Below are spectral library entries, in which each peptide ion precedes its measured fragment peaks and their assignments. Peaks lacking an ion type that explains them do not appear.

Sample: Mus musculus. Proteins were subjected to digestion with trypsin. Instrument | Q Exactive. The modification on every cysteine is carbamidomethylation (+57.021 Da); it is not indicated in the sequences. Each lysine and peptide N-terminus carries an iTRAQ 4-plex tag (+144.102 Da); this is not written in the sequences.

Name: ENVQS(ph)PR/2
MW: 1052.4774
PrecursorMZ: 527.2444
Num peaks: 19
101.071 8 imm. Q
102.055 8 imm. E
112.087 24 imm. R-NH3
145.109 25 intact tag
158.093 14 y1-NH3
175.119 71 y1
246.157 14 a1
255.146 14 y2-NH3
272.172 100 y2
274.152 13 b1
341.194 6 y3-H3PO4
388.196 31 b2
459.270 19 a3
469.253 16 b3-H2O
478.258 71 parent-H3PO4 2+
487.264 43 b3
568.321 8 y5-H3PO4
682.364 28 y6-H3PO4
684.346 10 b5-H3PO4
Probability: 99%

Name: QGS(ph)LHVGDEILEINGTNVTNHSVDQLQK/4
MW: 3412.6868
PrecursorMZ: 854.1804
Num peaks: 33
102.055 12 imm. E
110.072 78 imm. H
145.110 19 intact tag
215.139 15 int. EI-CO
243.134 17 int. EI
291.215 47 y1
302.099 12 int. GDE
325.181 32 b5-H3PO4 2+
374.169 26 b5 2+
399.211 21 b3-H3PO4
401.265 12 y2-H2O
402.247 17 y2-NH3
403.226 16 b7-H3PO4 2+
419.274 15 y2
423.703 13 b6 2+
460.739 48 b8-H3PO4 2+
509.727 46 b8 2+
512.296 38 b4-H3PO4
525.261 86 b9-H3PO4 2+
532.357 22 y3
574.249 100 b9 2+
581.802 30 b10-H3PO4 2+
630.791 22 b10 2+
643.393 14 y4-NH3
649.354 22 b5-H3PO4
660.417 26 y4
702.866 11 b12-H3PO4 2+
775.444 25 y5
874.515 13 y6
961.542 28 y7
1049.509 10 b9-H3PO4
1098.598 13 y8
1313.690 11 y10
Probability: 99%

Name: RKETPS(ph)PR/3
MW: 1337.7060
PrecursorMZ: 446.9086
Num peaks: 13
112.087 12 imm. R-NH3
158.092 8 y1-NH3
175.119 46 y1
255.145 9 y2-NH3
272.172 77 y2
343.216 5 b3-NH3 2+
351.729 15 b3 2+
393.248 16 b4-H2O 2+
402.254 6 b4 2+
414.251 100 parent-H3PO4 3+
438.246 8 y4-H3PO4
470.771 6 y7-H3PO4 2+
485.290 42 b6-H3PO4 2+
Probability: 98%